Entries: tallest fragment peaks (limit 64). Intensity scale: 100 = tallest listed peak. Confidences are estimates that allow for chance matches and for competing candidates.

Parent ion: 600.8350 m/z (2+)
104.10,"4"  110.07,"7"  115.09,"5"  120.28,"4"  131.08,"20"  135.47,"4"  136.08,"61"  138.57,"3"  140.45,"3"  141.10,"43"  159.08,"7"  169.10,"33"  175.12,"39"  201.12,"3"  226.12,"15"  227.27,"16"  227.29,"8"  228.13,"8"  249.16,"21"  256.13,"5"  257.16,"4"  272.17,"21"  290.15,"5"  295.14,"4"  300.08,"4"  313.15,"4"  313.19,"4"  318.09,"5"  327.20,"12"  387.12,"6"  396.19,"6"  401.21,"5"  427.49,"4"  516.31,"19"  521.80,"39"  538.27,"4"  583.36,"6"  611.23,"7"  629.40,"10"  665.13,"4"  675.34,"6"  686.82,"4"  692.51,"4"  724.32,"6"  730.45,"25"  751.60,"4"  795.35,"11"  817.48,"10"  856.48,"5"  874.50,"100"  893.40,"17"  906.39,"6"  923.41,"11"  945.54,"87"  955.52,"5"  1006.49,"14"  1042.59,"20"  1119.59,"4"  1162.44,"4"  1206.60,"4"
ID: SAPAGSTILIDR
Confidence in the match: very strong, 99%
Modifications: none | Formula: C51H89N15O18 | Monoisotopic mass: 1199.6510 Da | Error: +3.7 ppm | Explained intensity: 60% | Cleavages seen: 9 of 11 | Precursor neutral mass: 1199.655 Da
Identified fragments: y1 (175.12), y2 (290.15), y4 (516.31), y5 (629.40), y6 (730.45), y7 (817.48), y8 (874.50), y9 (945.54), y10 (1042.59), y10²⁺ (521.80), b2 (159.08), b3 (256.13), y8-H2O (856.48), a2 (131.08), a3 (228.13), internal AP-CO (141.10), internal AP (169.10), internal PAG (226.12), internal PAGS (313.15)

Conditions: Digest: trypsin. MS/MS fragmentation: HCD.